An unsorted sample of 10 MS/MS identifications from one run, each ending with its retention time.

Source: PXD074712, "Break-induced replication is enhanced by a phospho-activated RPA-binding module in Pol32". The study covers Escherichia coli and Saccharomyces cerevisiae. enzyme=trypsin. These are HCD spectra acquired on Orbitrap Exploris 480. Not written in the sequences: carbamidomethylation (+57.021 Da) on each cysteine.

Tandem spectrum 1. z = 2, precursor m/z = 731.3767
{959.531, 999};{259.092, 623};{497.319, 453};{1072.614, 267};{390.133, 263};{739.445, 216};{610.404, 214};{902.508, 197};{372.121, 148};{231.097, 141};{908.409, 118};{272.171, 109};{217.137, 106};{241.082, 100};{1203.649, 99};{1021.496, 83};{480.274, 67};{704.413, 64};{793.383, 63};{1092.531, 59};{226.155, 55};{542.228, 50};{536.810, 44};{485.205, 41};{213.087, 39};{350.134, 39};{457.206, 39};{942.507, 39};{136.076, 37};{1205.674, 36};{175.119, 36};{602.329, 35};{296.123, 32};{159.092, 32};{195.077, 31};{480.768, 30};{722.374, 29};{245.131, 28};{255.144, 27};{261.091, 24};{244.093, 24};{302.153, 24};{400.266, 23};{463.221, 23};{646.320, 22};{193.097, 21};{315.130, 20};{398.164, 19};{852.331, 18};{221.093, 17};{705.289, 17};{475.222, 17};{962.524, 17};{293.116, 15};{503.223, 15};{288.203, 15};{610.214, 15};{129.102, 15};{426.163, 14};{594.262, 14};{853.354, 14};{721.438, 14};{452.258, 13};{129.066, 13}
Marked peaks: y1 175.119; y2 272.171; y3 400.266; y4 497.319; y5 610.404; y6 739.445; y7 902.508; y8 959.531; y8(2+) 480.274; y9 1072.614; y9(2+) 536.810; y10 1203.649; y10(2+) 602.329; b2 259.092; b3 390.133; y2-NH3 255.144; y6-H2O 721.438; y8-NH3 942.507; b2-H2O 241.082; b3-H2O 372.121; b4-H2O 485.205; b5-H2O 542.228; b6-H2O 705.289; a2 231.097; parent-H2O(2+) 722.374; internal-GY-CO 193.097; internal-MI-CO 217.137; internal-GY 221.093; internal-PK 226.155; internal-MI 245.131; internal-EM 261.091; internal-MIG 302.153; internal-GYE 350.134; internal-IGYE 463.221; imm. Y 136.076
Interpretation: EEMIGYEIPKPR
How sure: high, 99%
Recorded at 35.7 min

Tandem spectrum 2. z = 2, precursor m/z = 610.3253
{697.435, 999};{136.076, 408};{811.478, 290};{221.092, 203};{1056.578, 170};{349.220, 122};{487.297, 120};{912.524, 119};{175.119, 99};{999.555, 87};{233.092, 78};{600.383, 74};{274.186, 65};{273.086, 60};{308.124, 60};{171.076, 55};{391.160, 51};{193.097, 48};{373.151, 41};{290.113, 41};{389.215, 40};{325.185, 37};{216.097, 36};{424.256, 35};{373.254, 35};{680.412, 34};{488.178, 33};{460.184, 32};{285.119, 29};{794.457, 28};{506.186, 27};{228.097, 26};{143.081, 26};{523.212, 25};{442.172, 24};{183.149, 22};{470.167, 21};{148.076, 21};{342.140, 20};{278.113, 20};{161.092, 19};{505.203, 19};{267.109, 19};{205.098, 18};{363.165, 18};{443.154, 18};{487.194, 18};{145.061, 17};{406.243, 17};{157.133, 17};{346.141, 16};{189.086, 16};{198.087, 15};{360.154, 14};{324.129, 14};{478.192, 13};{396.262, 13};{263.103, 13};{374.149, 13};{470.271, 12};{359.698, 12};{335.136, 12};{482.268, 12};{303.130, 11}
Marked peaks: y1 175.119; y2 274.186; y3 373.254; y4 487.297; y5 600.383; y6 697.435; y6(2+) 349.220; y7 811.478; y7(2+) 406.243; y8 912.524; y9 999.555; y10 1056.578; b2 221.092; b3 308.124; b5 523.212; y4-NH3 470.271; y6-NH3 680.412; y7-NH3 794.457; b3-H2O 290.113; b4-H2O 391.160; b5-H2O 505.203; b5-NH3 506.186; a2 193.097; internal-GS 145.061; internal-ST-CO 161.092; internal-ST-H2O 171.076; internal-ST 189.086; internal-TN-H2O 198.087; internal-TN 216.097; internal-STN-H2O 285.119; internal-STN 303.130; internal-NPI 325.185; internal-PINV 424.256; imm. Y 136.076
Interpretation: YGSTNPINVVR
How sure: high, 99%
Recorded at 28.0 min

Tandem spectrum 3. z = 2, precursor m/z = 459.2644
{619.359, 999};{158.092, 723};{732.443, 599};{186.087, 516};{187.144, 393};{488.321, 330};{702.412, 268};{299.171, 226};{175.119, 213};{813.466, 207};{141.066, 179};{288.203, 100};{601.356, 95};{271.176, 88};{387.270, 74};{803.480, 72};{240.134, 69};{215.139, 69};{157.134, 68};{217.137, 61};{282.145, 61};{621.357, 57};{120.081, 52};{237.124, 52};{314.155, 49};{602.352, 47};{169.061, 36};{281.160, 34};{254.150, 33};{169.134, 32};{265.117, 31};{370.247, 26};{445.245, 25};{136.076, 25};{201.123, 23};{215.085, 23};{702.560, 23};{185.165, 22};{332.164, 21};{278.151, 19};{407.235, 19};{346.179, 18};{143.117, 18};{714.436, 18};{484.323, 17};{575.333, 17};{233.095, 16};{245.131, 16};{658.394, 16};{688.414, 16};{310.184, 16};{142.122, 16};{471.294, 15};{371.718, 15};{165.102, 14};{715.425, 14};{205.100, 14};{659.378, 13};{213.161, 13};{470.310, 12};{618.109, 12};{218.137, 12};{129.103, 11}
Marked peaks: y1 175.119; y2 288.203; y3 387.270; y4 488.321; y5 619.359; y5(2+) 310.184; y6 732.443; y7 803.480; b2 186.087; b3 299.171; y3-NH3 370.247; y4-H2O 470.310; y4-NH3 471.294; y6-H2O 714.436; b2-NH3 169.061; b3-H2O 281.160; b3-NH3 282.145; a2 158.092; a3 271.176; internal-VL-CO 185.165; internal-TV 201.123; internal-MT-CO 205.100; internal-VL 213.161; internal-MT-H2O 215.085; internal-IM-CO 217.137; internal-MT 233.095; internal-IM 245.131; internal-MTV-H2O 314.155; internal-MTV 332.164; internal-IMT 346.179; internal-IMTV 445.245
Interpretation: NAIMTVLR
How sure: high, 99%
Recorded at 31.9 min

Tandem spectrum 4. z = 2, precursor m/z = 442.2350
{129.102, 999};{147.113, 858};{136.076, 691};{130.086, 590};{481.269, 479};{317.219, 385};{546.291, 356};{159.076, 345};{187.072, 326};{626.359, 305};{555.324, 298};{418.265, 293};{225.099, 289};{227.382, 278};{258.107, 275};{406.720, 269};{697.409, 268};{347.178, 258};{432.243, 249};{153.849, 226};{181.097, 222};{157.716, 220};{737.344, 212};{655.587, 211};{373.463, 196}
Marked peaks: y1 147.113; y4 418.265; y5 555.324; y6 626.359; y7 697.409; y8(2+) 406.720; b2 187.072; b3 258.107; b8 737.344; y1-H2O 129.102; y1-NH3 130.086; a2 159.076; internal-HS 225.099
Interpretation: ADAAHSALK
How sure: high, 99%
Recorded at 17.5 min

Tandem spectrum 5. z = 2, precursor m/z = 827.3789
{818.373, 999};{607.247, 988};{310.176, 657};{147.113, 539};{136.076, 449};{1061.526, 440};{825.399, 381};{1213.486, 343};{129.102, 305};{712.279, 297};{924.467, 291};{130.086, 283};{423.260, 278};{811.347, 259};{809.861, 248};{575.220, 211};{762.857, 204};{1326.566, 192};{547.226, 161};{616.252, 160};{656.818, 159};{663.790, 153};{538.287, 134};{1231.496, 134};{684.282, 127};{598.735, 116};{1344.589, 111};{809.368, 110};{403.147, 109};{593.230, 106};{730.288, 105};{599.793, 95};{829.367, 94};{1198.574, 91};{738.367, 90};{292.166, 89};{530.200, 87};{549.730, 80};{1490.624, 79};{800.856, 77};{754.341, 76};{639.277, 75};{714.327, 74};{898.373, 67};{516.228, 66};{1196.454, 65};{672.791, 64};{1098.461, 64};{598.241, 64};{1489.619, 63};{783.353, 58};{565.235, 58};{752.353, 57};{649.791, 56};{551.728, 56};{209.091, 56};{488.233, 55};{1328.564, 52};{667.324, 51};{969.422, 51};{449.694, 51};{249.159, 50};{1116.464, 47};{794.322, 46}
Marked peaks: y1 147.113; y2 310.176; y3 423.260; y4 538.287; y5 667.324; y6 738.367; y7 825.399; y8 924.467; y9 1061.526; y10 1198.574; y10(2+) 599.793; y11(2+) 656.818; y12(2+) 714.327; y13(2+) 762.857; b5 593.230; b6 730.288; b10 1116.464; b11 1231.496; b11(2+) 616.252; b12 1344.589; b12(2+) 672.791; y1-H2O 129.102; y1-NH3 130.086; y2-H2O 292.166; y13-NH3(2+) 754.341; b2-H2O 209.091; b5-H2O 575.220; b6-H2O 712.279; b7-H2O 811.347; b8-H2O 898.373; b8-H2O(2+) 449.694; b9-H2O 969.422; b10-H2O 1098.461; b10-H2O(2+) 549.730; b11-H2O 1213.486; b11-H2O(2+) 607.247; b12-H2O 1326.566; b12-H2O(2+) 663.790; b13-NH3 1490.624; a5 565.235; parent-H2O(2+) 818.373; internal-SAED 403.147; internal-NHHV 488.233; imm. Y 136.076
Interpretation: EPDNHHVSAEDLYK
How sure: high, 99%
Recorded at 35.9 min

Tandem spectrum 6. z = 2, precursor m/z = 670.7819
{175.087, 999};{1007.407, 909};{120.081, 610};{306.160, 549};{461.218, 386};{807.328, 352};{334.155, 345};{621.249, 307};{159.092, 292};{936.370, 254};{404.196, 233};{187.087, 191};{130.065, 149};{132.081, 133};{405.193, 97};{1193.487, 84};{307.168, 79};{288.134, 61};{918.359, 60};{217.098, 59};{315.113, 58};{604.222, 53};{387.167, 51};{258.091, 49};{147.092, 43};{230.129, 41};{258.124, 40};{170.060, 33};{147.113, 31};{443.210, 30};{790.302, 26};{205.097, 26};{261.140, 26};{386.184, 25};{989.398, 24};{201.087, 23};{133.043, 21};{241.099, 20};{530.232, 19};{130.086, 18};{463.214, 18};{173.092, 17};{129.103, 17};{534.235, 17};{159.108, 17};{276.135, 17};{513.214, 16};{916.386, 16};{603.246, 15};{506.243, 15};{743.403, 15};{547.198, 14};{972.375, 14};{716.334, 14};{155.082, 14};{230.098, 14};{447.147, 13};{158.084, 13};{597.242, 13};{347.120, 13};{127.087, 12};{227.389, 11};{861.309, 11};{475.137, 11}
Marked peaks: y1 147.113; y3 404.196; y4 461.218; y5 621.249; y6 807.328; y7 936.370; y8 1007.407; y9 1193.487; y9(2+) 597.242; b2 334.155; b3 405.193; b4 534.235; y1-H2O 129.103; y1-NH3 130.086; y3-H2O 386.184; y3-NH3 387.167; y4-H2O 443.210; y5-NH3 604.222; y6-NH3 790.302; y7-H2O 918.359; y8-H2O 989.398; a2 306.160; a4 506.243; internal-GP-CO 127.087; internal-GP 155.082; internal-AE-CO 173.092; internal-AE 201.087; internal-WA-CO 230.129; internal-PC 258.091; internal-WA 258.124; internal-CGP 315.113; internal-WC 347.120; internal-AEWC 547.198; imm. F 120.081; imm. C(cam) 133.043; imm. W 159.092
Interpretation: FWAEWCGPCK
How sure: high, 99%
Recorded at 38.8 min

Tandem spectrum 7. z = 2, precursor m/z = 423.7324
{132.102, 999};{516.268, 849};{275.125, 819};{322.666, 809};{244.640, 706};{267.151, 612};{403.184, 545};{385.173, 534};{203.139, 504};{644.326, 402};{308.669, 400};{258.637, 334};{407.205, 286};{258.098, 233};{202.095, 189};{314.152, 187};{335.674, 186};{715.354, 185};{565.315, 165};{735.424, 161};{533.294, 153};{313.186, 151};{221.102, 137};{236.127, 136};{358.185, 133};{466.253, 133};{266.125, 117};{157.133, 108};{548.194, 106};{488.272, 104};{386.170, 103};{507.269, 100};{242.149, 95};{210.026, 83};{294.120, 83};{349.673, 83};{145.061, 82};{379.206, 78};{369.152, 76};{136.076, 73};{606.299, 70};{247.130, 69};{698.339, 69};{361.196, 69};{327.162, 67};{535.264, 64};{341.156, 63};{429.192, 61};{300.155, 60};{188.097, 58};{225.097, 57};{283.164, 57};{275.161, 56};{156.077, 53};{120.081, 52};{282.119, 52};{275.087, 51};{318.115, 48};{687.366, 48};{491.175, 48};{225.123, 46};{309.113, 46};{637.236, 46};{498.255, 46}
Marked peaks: y1 132.102; y2 203.139; b2 275.125; b3 403.184; b4 516.268; b4(2+) 258.637; b5 644.326; b5(2+) 322.666; b6(2+) 358.185; y3-H2O 313.186; b3-H2O 385.173; b4-H2O 498.255; b5-NH3(2+) 314.152; b6-NH3 698.339; b6-NH3(2+) 349.673; a2 247.130; a4 488.272; internal-QL 242.149; internal-HQ 266.125; internal-HQL 379.206; internal-HQLQ 507.269
Interpretation: HHQLQAL
How sure: fairly high, 95%
Recorded at 18.6 min

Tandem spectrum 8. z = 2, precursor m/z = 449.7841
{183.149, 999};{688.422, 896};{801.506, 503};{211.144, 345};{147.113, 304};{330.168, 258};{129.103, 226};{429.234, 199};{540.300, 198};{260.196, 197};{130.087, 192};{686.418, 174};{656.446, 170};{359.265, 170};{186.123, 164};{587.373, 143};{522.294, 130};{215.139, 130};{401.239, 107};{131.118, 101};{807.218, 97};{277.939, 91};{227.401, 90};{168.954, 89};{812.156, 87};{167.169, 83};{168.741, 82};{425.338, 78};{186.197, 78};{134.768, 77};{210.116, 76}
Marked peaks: y1 147.113; y2 260.196; y3 359.265; y5 587.373; y6 688.422; y7 801.506; b2 211.144; b5 540.300; y1-H2O 129.103; y1-NH3 130.087; b5-H2O 522.294; a2 183.149; internal-LT 215.139; internal-TLD 330.168; internal-TLDV 429.234
Interpretation: PLTLDVLK
How sure: high, 99%
Recorded at 38.9 min

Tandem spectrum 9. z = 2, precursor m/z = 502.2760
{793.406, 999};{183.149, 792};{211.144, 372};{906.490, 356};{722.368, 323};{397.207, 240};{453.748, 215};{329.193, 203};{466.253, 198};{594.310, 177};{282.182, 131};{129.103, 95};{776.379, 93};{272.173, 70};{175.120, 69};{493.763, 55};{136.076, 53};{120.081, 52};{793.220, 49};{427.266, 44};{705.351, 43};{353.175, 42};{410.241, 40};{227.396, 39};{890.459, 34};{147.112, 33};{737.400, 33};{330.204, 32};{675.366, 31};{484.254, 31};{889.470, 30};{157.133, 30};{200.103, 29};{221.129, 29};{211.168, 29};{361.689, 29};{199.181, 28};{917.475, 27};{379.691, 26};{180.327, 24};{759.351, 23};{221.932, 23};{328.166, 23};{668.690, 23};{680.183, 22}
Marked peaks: y1 175.120; y2 272.173; y3 329.193; y4 466.253; y5 594.310; y6 722.368; y6(2+) 361.689; y7 793.406; y7(2+) 397.207; y8 906.490; y8(2+) 453.748; b2 211.144; b3 282.182; b4 410.241; y6-NH3(2+) 353.175; y7-NH3 776.379; y8-NH3 889.470; a2 183.149; parent-NH3(2+) 493.763; internal-AQ 200.103
Interpretation: PLAQQHGPR
How sure: high, 99%
Recorded at 29.1 min

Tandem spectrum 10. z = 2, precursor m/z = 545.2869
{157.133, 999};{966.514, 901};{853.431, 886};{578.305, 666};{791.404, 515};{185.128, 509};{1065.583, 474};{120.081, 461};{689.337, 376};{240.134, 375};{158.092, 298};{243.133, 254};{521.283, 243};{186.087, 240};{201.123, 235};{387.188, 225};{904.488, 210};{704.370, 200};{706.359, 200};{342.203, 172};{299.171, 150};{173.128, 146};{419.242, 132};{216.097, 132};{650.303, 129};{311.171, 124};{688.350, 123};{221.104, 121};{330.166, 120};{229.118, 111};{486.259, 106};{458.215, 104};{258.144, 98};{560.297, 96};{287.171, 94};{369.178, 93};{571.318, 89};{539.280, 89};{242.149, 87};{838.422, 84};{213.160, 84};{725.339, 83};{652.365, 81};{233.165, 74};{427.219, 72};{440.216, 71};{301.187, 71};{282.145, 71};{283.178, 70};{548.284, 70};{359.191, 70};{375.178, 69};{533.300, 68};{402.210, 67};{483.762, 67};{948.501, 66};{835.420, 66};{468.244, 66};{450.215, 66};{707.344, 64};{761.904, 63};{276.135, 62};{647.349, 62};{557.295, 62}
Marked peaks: y3 419.242; y4 548.284; y5 647.349; y6 704.370; y7 791.404; y8 904.488; b2 186.087; b3 299.171; y3-NH3 402.210; b3-NH3 282.145; b4-NH3 369.178; a2 158.092; internal-LSG-H2O 240.134; internal-LSG 258.144; imm. F 120.081
Interpretation: NALSGVEPFR
How sure: high, 99%
Recorded at 32.5 min